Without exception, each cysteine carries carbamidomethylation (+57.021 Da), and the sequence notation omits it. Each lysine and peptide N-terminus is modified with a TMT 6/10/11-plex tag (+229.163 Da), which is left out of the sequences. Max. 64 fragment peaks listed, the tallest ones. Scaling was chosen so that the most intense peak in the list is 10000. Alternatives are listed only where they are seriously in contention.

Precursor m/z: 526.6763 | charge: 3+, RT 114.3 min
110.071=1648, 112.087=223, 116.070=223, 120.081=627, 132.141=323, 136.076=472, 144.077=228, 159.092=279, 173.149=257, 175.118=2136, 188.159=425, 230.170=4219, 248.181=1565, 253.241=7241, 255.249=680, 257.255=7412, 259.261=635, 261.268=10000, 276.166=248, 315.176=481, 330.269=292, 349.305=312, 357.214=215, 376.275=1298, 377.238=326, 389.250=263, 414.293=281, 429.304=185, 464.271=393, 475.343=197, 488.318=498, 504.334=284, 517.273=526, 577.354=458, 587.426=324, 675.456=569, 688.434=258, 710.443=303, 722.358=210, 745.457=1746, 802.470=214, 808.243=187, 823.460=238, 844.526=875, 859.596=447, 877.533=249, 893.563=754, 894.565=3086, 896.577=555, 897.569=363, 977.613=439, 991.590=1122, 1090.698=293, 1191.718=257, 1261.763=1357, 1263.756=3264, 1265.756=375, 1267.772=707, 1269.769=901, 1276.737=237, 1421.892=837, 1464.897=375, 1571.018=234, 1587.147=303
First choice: KFVGSIVLTR
Probability: 90%
Other possibilities: -
Mods: only the fixed ones
Monoisotopic mass: 1577.0070 Da
Mass error: +0.0 ppm
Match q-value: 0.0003
What each peak is:
110.071=1648 = n/a, 112.087=223 = imm R-NH3, 116.070=223 = n/a, 120.081=627 = imm F, 132.141=323 = n/a, 136.076=472 = n/a, 144.077=228 = n/a, 159.092=279 = n/a, 173.149=257 = n/a, 175.118=2136 = y1, 188.159=425 = n/a, 230.170=4219 = tag ion, 248.181=1565 = n/a, 253.241=7241 = n/a, 255.249=680 = n/a, 257.255=7412 = n/a, 259.261=635 = n/a, 261.268=10000 = n/a, 276.166=248 = y2, 315.176=481 = n/a, 330.269=292 = n/a, 349.305=312 = n/a, 357.214=215 = n/a, 376.275=1298 = n/a, 377.238=326 = n/a, 389.250=263 = y3, 414.293=281 = n/a, 429.304=185 = n/a, 464.271=393 = n/a, 475.343=197 = n/a, 488.318=498 = y4, 504.334=284 = n/a, 517.273=526 = n/a, 577.354=458 = n/a, 587.426=324 = b1, 675.456=569 = n/a, 688.434=258 = y6, 710.443=303 = n/a, 722.358=210 = n/a, 745.457=1746 = y7, 802.470=214 = n/a, 808.243=187 = n/a, 823.460=238 = n/a, 844.526=875 = y8, 859.596=447 = n/a, 877.533=249 = n/a, 893.563=754 = n/a, 894.565=3086 = n/a, 896.577=555 = n/a, 897.569=363 = n/a, 977.613=439 = b5, 991.590=1122 = y9, 1090.698=293 = b6, 1191.718=257 = n/a, 1261.763=1357 = n/a, 1263.756=3264 = n/a, 1265.756=375 = n/a, 1267.772=707 = n/a, 1269.769=901 = n/a, 1276.737=237 = n/a, 1421.892=837 = n/a, 1464.897=375 = n/a, 1571.018=234 = n/a, 1587.147=303 = n/a

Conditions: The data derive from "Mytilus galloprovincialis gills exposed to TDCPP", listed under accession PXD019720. Derived from Mytilus galloprovincialis. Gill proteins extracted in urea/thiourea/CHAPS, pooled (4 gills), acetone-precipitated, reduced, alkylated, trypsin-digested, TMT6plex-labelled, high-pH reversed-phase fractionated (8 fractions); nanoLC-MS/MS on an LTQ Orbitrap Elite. Enzyme used for proteolysis: trypsin. MS instrument: LTQ Orbitrap Elite.